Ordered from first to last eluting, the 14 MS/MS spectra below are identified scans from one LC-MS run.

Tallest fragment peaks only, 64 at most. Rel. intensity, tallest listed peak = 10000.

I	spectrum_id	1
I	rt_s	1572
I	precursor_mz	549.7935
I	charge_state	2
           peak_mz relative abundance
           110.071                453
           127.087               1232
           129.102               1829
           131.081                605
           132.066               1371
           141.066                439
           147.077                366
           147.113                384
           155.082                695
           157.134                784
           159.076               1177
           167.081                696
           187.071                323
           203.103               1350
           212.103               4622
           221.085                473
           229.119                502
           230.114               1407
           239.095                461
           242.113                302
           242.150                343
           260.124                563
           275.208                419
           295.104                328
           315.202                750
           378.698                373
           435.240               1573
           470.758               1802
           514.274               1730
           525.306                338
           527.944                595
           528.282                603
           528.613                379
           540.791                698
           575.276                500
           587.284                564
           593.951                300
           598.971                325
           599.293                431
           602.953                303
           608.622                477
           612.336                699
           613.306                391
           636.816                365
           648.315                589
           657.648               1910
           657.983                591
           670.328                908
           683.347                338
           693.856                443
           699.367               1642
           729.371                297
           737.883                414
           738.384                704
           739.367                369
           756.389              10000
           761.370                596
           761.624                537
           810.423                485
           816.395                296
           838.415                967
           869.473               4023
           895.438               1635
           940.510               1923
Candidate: ASALGSSSYKK
Est. probability: 0.99
Formula: C47H79N13O17; Bond coverage: 9 of 10; Organism: Homo sapiens; Residues whose order the peaks leave open: S8-Y9
Interpreted peaks: 129.10 = y1-H2O, 131.08 = a2, 141.07 = b2-H2O, 147.11 = y1, 159.08 = b2, 212.10 = b3-H2O, 230.11 = b3, 242.15 = internal ALG, 275.21 = y2, 378.70 = y7^2, 435.24 = y8^2, 470.76 = y9^2, 514.27 = y10^2, 525.31 = y4, 540.79 = prec-H2O^2, 612.34 = y5, 699.37 = y6, 738.38 = y7-H2O, 739.37 = y7-NH3, 756.39 = y7, 869.47 = y8, 940.51 = y9

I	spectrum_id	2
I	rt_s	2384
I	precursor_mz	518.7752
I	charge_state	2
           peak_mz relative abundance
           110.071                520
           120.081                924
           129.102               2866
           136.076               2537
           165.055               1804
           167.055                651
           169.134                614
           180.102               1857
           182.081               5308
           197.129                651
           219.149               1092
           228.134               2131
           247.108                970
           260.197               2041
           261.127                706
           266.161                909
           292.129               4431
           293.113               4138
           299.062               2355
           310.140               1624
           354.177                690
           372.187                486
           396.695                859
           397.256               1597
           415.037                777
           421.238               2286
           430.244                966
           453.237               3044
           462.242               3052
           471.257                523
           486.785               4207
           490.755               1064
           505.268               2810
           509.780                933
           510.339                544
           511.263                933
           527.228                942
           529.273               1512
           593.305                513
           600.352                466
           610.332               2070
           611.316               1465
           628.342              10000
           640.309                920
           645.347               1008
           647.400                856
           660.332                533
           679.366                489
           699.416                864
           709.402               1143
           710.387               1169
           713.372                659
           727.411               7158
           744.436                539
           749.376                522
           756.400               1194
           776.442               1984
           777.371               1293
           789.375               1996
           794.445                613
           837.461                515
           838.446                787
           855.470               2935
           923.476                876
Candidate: KQNGTVVQY
Est. probability: 0.99
Formula: C45H73N13O15; Bond coverage: 4 of 8; Organism: Homo sapiens; Residues whose order the peaks leave open: K1-T5
Interpreted peaks: 136.08 = immonium Y, 182.08 = y1, 228.13 = internal VQ, 292.13 = y2-H2O, 293.11 = y2-NH3, 310.14 = y2, 354.18 = b3-NH3, 372.19 = internal NGTV, 511.26 = b5-H2O, 529.27 = b5, 610.33 = b6-H2O, 611.32 = b6-NH3, 628.34 = b6, 699.42 = a7, 709.40 = b7-H2O, 710.39 = b7-NH3, 727.41 = b7, 837.46 = b8-H2O, 838.45 = b8-NH3, 855.47 = b8

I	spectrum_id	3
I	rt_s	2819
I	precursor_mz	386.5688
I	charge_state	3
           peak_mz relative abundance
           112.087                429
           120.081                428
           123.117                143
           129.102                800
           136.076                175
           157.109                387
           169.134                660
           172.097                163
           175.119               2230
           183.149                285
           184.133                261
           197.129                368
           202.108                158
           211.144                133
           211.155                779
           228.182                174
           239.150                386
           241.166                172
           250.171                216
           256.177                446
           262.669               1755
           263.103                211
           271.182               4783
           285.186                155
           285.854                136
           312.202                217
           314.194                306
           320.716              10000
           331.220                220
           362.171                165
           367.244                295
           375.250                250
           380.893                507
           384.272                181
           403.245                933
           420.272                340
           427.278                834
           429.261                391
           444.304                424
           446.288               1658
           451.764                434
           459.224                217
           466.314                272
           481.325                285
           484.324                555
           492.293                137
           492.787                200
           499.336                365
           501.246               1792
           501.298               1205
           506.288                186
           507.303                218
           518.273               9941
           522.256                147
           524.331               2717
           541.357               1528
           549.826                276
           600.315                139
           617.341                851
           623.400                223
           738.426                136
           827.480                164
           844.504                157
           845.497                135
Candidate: RVFDVPIRR
Est. probability: 0.99
Formula: C52H88N18O12; Bond coverage: 8 of 8; Organism: Homo sapiens; Residues whose order the peaks leave open: none
Interpreted peaks: 112.09 = immonium R-NH3, 120.08 = b2-NH3^2, 157.11 = y1-H2O, 169.13 = internal VP-CO, 175.12 = y1, 183.15 = internal PI-CO, 197.13 = internal VP, 211.14 = internal PI, 228.18 = a2, 239.15 = b2-NH3, 256.18 = b2, 262.67 = y4-NH3^2, 263.10 = internal FD, 271.18 = y4^2, 312.20 = y5-NH3^2, 314.19 = y2-NH3, 320.72 = y5^2, 331.22 = y2, 362.17 = internal VFD, 367.24 = internal PIR, 375.25 = a3, 380.89 = prec-NH3^3, 403.25 = b3, 427.28 = y3-NH3, 444.30 = y3, 451.76 = y7^2, 459.22 = internal FDVP, 466.31 = internal VPIR, 492.29 = b8^2, 492.79 = y8-NH3^2, 501.25 = b4-NH3, 501.30 = y8^2, 518.27 = b4, 524.33 = y4-NH3, 541.36 = y4, 600.32 = b5-NH3, 617.34 = b5, 623.40 = y5-NH3, 738.43 = y6-NH3, 827.48 = b7

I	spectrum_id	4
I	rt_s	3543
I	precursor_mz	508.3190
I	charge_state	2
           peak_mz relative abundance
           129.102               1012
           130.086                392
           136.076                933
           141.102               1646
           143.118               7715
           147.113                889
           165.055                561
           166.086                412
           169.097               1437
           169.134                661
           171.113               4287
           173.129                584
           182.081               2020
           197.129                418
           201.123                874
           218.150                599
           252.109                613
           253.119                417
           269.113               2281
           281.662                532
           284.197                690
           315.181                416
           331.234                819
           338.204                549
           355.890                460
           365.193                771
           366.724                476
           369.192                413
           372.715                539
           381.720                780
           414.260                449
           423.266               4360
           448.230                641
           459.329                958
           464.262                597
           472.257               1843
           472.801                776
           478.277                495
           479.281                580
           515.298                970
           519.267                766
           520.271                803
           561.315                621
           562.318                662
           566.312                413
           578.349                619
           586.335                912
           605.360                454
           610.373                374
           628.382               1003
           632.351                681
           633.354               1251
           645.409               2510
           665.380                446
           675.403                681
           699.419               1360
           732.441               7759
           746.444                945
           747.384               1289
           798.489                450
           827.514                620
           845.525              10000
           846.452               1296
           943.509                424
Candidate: AVLSWKLAK
Est. probability: 0.99
Formula: C49H82N12O11; Bond coverage: 8 of 8; Organism: Homo sapiens; Residues whose order the peaks leave open: none
Interpreted peaks: 129.10 = y1-H2O, 130.09 = y1-NH3, 143.12 = a2, 147.11 = y1, 171.11 = b2, 201.12 = y2-NH3, 218.15 = y2, 284.20 = b3, 315.18 = internal WK, 331.23 = y3, 366.72 = y6^2, 414.26 = y7-H2O^2, 423.27 = y7^2, 459.33 = y4, 472.80 = y8^2, 515.30 = internal LSWK, 628.38 = y5-NH3, 645.41 = y5, 732.44 = y6, 798.49 = b7, 827.51 = y7-H2O, 845.53 = y7

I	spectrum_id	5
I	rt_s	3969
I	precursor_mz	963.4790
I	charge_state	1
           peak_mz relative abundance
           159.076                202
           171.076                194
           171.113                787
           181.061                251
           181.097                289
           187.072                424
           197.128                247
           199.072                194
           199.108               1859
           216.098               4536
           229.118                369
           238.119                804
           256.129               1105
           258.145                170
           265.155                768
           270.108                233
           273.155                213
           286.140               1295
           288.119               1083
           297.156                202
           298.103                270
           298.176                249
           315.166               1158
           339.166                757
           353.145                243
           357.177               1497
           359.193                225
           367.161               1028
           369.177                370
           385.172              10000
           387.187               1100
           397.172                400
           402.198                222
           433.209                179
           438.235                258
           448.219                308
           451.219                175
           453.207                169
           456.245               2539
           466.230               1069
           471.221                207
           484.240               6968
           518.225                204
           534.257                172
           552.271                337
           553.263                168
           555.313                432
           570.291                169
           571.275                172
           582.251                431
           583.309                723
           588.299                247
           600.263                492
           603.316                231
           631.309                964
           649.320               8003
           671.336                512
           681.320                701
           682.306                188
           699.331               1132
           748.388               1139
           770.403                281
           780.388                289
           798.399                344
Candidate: SQVPTGEVF
Est. probability: 0.99
Formula: C43H66N10O15; Bond coverage: 7 of 8; Residues whose order the peaks leave open: S1-Q2
Interpreted peaks: 216.10 = b2, 238.12 = internal PTG-H2O, 256.13 = internal PTG, 265.16 = y2, 270.11 = internal TGE-H2O, 286.14 = internal GEV, 288.12 = internal TGE, 298.18 = internal VPT, 315.17 = b3, 385.17 = internal PTGE, 387.19 = internal TGEV, 433.21 = y4-H2O, 451.22 = y4, 484.24 = internal PTGEV, 534.26 = y5-H2O, 552.27 = y5, 553.26 = b6-NH3, 570.29 = b6, 631.31 = y6-H2O, 649.32 = y6, 671.34 = a7, 681.32 = b7-H2O, 682.31 = b7-NH3, 699.33 = b7, 748.39 = y7, 770.40 = a8, 780.39 = b8-H2O, 798.40 = b8

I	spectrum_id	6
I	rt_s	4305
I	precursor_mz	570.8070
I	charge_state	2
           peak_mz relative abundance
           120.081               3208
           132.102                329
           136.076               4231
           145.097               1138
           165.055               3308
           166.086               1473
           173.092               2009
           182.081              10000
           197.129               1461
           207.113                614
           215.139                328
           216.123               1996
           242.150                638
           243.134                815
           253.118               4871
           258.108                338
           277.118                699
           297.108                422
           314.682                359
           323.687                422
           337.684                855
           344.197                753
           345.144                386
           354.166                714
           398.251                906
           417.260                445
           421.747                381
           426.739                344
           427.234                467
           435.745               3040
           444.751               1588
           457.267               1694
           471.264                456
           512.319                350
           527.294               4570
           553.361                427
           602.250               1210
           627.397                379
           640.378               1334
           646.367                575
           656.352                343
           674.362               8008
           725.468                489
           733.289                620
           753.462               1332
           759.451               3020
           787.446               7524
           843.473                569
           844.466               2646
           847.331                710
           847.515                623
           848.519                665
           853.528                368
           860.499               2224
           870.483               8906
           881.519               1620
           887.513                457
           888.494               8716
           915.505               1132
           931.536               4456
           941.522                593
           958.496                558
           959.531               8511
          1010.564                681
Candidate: RLQEFLTAY
Est. probability: 0.99
Formula: C53H81N13O15; Bond coverage: 6 of 8; Organism: Homo sapiens; Residues whose order the peaks leave open: R1-Q3
Interpreted peaks: 120.08 = immonium F, 136.08 = immonium Y, 145.10 = internal TA-CO, 173.09 = internal TA, 182.08 = y1, 197.13 = internal LT-H2O, 215.14 = internal LT, 242.15 = internal LQ, 253.12 = y2, 258.11 = internal QE, 277.12 = internal EF, 337.68 = b5^2, 354.17 = y3, 398.25 = b3, 435.75 = b7-H2O^2, 444.75 = b7^2, 471.26 = b8-H2O^2, 527.29 = b4, 646.37 = a5, 656.35 = b5-H2O, 674.36 = b5, 759.45 = a6, 787.45 = b6, 860.50 = a7, 870.48 = b7-H2O, 888.49 = b7, 931.54 = a8, 941.52 = b8-H2O, 959.53 = b8
Likely co-fragmented peptide: RIFPLSEDY, charge 2, m/z 570.29; its peaks: 297.11 = y2, 417.26 = b3, 627.40 = b5, 843.47 = b7, 958.50 = b8

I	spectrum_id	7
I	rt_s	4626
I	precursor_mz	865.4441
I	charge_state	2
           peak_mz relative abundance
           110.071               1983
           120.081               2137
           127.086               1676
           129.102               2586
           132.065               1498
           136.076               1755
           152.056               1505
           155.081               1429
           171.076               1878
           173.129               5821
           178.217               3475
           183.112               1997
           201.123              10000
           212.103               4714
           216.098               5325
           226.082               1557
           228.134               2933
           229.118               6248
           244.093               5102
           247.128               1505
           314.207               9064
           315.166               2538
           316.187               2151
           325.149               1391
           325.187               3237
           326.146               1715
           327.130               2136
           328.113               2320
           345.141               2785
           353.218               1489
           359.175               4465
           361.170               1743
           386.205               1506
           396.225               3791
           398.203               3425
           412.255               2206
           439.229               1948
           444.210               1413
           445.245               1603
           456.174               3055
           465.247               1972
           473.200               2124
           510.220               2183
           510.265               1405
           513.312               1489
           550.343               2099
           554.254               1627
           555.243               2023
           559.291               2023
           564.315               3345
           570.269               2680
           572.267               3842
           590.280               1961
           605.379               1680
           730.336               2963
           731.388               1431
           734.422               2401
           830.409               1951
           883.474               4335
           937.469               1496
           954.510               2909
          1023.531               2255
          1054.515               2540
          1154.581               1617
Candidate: TVLMNPNIASVQTNEV
Est. probability: 0.99
Formula: C73H124N20O26S; Bond coverage: 9 of 15; Organism: Homo sapiens; Residues whose order the peaks leave open: T1-V2, P6-I8, S10-V11, Q12-T13, E15-V16
Interpreted peaks: 173.13 = a2, 183.11 = b2-H2O, 201.12 = b2, 229.12 = y2-H2O, 247.13 = y2, 314.21 = b3, 315.17 = internal SVQ, 325.19 = internal PNI, 326.15 = internal NPN, 327.13 = internal TNE-H2O, 345.14 = internal TNE, 359.18 = internal LMN, 361.17 = y3, 386.21 = internal NIAS, 396.23 = internal PNIA, 439.23 = internal NPNI, 444.21 = y4-H2O, 445.25 = b4, 473.20 = internal QTNE, 559.29 = b5, 572.27 = y5-H2O, 590.28 = y5, 883.47 = b8, 937.47 = b9-NH3, 954.51 = b9, 1023.53 = b10-H2O, 1154.58 = y11-NH3

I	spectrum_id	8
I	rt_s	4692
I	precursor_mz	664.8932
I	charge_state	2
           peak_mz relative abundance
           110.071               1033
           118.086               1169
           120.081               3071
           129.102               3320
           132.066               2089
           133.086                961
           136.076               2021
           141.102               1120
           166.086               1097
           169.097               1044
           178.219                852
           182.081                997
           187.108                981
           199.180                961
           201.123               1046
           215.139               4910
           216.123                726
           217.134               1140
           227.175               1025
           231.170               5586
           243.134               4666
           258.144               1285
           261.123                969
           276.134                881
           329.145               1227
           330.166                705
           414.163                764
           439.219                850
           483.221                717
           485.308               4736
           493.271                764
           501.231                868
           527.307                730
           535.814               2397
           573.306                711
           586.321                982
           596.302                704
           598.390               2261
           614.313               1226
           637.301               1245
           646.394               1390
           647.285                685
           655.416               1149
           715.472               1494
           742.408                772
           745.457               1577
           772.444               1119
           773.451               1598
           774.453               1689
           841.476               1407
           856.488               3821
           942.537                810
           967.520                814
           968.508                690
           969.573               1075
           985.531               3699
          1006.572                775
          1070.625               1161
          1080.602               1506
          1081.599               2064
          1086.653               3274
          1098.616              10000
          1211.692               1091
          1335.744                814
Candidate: LESNGIKVSGLLV
Est. probability: 0.99
Formula: C59H105N15O19; Bond coverage: 9 of 12; Organism: Homo sapiens; Residues whose order the peaks leave open: L1-E2, N4-G5, S9-G10
Interpreted peaks: 118.09 = y1, 169.10 = internal VS-H2O, 187.11 = internal VS, 199.18 = internal LL-CO, 215.14 = a2, 227.18 = internal LL, 231.17 = y2, 243.13 = b2, 258.14 = internal SGL, 330.17 = b3, 483.22 = b5-H2O, 493.27 = b10^2, 501.23 = b5, 586.32 = a6, 596.30 = b6-H2O, 614.31 = b6, 715.47 = y7, 742.41 = b7, 841.48 = b8, 967.52 = b10-H2O, 968.51 = b10-NH3, 985.53 = b10, 1070.63 = a11, 1080.60 = b11-H2O, 1086.65 = y11, 1098.62 = b11, 1211.69 = b12

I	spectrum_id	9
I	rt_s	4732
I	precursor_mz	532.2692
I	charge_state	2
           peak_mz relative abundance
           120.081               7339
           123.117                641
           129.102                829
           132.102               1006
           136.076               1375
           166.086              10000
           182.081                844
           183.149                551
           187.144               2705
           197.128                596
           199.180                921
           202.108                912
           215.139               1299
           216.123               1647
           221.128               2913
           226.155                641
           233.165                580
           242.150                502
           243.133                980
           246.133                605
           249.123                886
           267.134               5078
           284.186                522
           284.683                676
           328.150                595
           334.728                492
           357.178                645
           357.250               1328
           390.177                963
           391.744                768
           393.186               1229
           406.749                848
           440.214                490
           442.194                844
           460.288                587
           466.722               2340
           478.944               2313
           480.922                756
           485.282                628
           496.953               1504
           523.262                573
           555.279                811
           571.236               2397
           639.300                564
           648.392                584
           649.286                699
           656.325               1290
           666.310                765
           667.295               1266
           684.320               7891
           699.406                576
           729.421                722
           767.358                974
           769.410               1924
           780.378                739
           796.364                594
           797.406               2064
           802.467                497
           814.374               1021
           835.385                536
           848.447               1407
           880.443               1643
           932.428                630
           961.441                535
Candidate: LPTENELTF
Est. probability: 0.98
Formula: C48H74N10O17; Bond coverage: 4 of 8; Organism: Homo sapiens; Residues whose order the peaks leave open: L1-N5
Interpreted peaks: 120.08 = immonium F, 166.09 = y1, 183.15 = a2, 187.14 = internal LT-CO, 197.13 = internal LT-H2O, 215.14 = internal LT, 243.13 = internal EL, 249.12 = y2-H2O, 267.13 = y2, 328.15 = internal PTE, 357.18 = internal NEL, 442.19 = internal PTEN, 523.26 = prec-H2O^2, 555.28 = b5, 571.24 = internal PTENE, 656.33 = a6, 666.31 = b6-H2O, 667.30 = b6-NH3, 684.32 = b6, 769.41 = a7, 780.38 = b7-NH3, 797.41 = b7, 835.39 = y7-H2O, 880.44 = b8-H2O, 932.43 = y8-H2O

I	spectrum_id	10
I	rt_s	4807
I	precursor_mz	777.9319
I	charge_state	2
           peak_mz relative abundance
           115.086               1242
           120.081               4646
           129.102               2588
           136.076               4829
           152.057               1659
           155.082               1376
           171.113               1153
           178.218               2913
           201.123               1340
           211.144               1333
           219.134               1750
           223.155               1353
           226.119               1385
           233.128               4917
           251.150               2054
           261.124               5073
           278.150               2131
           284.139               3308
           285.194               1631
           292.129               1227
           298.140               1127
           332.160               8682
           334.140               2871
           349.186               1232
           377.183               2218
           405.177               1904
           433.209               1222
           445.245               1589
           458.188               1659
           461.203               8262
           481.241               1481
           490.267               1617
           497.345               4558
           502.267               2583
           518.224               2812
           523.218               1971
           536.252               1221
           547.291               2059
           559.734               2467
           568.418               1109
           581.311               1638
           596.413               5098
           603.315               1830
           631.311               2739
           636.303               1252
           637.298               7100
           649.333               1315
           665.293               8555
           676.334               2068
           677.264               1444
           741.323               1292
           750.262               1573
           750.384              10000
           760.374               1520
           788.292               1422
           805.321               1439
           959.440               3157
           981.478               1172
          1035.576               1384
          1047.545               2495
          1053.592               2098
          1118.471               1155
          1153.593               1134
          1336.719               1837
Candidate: GKVLVVPTDGSPWLS
Est. probability: 0.90
Formula: C72H115N17O21; Bond coverage: 5 of 14; Organism: Homo sapiens; Residues whose order the peaks leave open: G1-V3, L4-V5, P7-S11, P12-W13, L14-S15
Interpreted peaks: 201.12 = y2-H2O, 219.13 = y2, 285.19 = b3, 497.35 = b5, 502.27 = y4, 568.42 = a6, 596.41 = b6, 959.44 = y9, 1035.58 = b11-H2O, 1053.59 = b11, 1336.72 = b13

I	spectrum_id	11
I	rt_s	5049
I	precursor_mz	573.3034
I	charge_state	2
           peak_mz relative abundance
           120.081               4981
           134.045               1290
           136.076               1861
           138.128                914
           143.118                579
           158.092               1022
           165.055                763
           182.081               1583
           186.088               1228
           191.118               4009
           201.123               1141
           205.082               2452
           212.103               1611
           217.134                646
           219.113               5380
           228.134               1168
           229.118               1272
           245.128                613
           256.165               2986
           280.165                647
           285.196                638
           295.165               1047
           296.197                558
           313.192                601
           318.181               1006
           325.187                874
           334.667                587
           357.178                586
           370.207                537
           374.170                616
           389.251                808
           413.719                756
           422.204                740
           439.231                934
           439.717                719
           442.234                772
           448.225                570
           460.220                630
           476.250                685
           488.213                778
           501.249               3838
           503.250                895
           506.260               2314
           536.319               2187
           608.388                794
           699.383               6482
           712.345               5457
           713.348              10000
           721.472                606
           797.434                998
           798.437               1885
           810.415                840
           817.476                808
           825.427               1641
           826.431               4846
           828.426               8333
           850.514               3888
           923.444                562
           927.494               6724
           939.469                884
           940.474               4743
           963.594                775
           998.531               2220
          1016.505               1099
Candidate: FAVEYFTRL
Est. probability: 0.99
Formula: C56H80N12O14; Bond coverage: 6 of 8; Organism: Homo sapiens; Residues whose order the peaks leave open: T7-L9
Interpreted peaks: 120.08 = immonium F, 136.08 = immonium Y, 191.12 = a2, 219.11 = b2, 318.18 = b3, 389.25 = y3, 536.32 = y4, 699.38 = y5, 810.42 = y6-H2O, 828.43 = y6, 927.49 = y7, 998.53 = y8

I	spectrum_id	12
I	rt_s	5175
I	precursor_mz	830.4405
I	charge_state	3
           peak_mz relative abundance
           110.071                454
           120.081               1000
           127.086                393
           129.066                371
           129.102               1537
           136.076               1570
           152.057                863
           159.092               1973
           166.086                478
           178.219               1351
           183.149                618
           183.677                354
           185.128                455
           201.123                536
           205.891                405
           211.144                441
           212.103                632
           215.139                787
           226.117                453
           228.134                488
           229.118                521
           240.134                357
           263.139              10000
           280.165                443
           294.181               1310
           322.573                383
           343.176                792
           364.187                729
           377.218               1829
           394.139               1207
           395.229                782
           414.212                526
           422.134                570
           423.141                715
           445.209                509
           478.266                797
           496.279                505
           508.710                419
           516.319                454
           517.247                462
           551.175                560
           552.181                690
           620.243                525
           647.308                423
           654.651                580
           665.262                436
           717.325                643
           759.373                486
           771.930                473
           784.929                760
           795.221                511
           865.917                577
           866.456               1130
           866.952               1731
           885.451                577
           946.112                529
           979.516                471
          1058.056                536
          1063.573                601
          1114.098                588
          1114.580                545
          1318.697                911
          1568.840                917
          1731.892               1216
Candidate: GVWASGEGKKVDIAGIYPPVTTPF
Est. probability: 0.90
Formula: C117H177N27O33; Bond coverage: 7 of 23; Organism: Homo sapiens; Residues whose order the peaks leave open: G1-W3, S5-I16, P18-T21
Interpreted peaks: 120.08 = immonium F, 129.07 = internal AG, 129.10 = a2, 136.08 = immonium Y, 159.09 = immonium W, 166.09 = y1, 185.13 = internal IA, 201.12 = internal VT, 229.12 = internal DI, 263.14 = y2, 294.18 = internal PPV, 343.18 = b3, 364.19 = y3, 395.23 = internal PPVT, 414.21 = b4, 496.28 = internal PPVTT, 784.93 = b16^2, 866.46 = b17^2, 866.95 = b17^2 13C, 1063.57 = b21^2, 1114.10 = b22^2, 1568.84 = b16, 1731.89 = b17

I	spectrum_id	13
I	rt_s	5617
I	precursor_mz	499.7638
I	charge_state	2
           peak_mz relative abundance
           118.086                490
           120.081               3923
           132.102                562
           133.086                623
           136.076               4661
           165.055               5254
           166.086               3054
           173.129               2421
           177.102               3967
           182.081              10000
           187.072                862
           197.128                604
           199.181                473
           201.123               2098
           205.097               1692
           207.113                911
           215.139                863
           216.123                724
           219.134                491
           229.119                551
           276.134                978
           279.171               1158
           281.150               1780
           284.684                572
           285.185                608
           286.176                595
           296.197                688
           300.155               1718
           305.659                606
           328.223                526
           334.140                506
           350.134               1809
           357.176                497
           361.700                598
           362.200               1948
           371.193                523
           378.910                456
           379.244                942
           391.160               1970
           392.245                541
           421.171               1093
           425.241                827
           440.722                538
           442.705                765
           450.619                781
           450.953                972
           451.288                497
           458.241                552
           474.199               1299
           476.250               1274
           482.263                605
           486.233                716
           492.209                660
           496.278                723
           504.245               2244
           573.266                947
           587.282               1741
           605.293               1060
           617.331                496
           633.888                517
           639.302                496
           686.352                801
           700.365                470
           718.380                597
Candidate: GFADIITVY
Est. probability: 0.99
Formula: C48H71N9O14; Bond coverage: 7 of 8; Organism: Homo sapiens; Residues whose order the peaks leave open: G1-F2
Interpreted peaks: 120.08 = immonium F, 136.08 = immonium Y, 177.10 = a2, 182.08 = y1, 205.10 = b2, 276.13 = b3, 281.15 = y2, 300.16 = internal ADI, 328.22 = internal IIT, 334.14 = internal FAD, 391.16 = b4, 476.25 = a5, 486.23 = b5-H2O, 504.25 = b5, 617.33 = b6, 700.37 = b7-H2O, 718.38 = b7

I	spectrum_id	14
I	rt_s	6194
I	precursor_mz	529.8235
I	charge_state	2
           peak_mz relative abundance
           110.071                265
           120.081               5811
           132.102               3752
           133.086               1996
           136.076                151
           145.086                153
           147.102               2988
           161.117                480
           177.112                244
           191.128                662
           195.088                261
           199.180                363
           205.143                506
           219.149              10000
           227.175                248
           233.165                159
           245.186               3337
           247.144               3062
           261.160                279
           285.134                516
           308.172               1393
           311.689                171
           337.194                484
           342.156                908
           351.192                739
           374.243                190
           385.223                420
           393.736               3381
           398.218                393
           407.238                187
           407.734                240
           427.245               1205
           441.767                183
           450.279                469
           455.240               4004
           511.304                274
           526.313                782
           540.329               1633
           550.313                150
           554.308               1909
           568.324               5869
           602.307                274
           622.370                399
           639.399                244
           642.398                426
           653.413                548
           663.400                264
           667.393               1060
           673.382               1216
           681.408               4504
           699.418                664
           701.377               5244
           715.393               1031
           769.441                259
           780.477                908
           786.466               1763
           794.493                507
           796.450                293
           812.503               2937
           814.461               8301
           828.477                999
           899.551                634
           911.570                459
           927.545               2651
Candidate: FVLGHFILL
Est. probability: 0.99
Formula: C55H83N11O10; Bond coverage: 8 of 8; Organism: Homo sapiens; Residues whose order the peaks leave open: none
Interpreted peaks: 110.07 = immonium H, 120.08 = immonium F, 132.10 = y1, 195.09 = internal GH, 219.15 = a2, 227.18 = y2-H2O, 233.17 = internal FI-CO, 245.19 = y2, 247.14 = b2, 261.16 = internal FI, 285.13 = internal HF, 308.17 = internal LGH, 342.16 = internal GHF, 351.19 = b6^2, 374.24 = internal FIL, 398.22 = internal HFI, 407.24 = internal VLGH, 407.73 = b7^2, 455.24 = internal LGHF, 511.30 = internal HFIL, 526.31 = a5, 554.31 = b5, 642.40 = y5, 673.38 = a6, 699.42 = y6, 701.38 = b6, 786.47 = a7, 796.45 = b7-H2O, 812.50 = y7, 814.46 = b7, 899.55 = a8, 911.57 = y8, 927.55 = b8

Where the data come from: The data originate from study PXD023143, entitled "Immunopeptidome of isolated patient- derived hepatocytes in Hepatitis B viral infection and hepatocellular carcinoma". organism=Homo sapiens. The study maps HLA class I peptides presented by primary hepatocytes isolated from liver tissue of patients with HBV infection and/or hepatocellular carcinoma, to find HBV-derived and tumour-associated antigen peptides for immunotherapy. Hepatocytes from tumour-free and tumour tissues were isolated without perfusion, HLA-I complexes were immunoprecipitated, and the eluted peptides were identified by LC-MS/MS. Sample details: extract: HLA-I bound peptides (immunoprecipitation). Undigested sample; no protease applied. Spectra from Orbitrap Fusion Lumos, fragmentation method HCD.